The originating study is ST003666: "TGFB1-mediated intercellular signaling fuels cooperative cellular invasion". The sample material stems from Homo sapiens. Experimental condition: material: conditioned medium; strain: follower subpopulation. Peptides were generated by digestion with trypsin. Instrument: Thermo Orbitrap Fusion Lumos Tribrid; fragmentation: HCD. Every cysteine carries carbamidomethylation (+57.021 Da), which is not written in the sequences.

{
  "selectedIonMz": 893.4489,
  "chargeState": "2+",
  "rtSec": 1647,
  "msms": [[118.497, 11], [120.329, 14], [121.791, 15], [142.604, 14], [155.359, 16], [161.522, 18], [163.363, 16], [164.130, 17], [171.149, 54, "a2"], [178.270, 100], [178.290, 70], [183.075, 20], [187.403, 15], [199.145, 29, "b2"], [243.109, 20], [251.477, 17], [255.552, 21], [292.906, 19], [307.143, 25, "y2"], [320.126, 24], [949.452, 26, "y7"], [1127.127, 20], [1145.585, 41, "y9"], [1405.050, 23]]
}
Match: VVEANQPVTIQNWCK, 0.85 / another sequence or form, 0.15
PTMs: only the fixed ones
Chemical formula: C78H124N22O24S
Theoretical neutral mass: 1784.8880 Da
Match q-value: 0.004
Species: Homo sapiens
Neutral mass: 1784.883 Da
Residues the ladder does not order: E3-Q6, P7-V8, T9-W13, C14-K15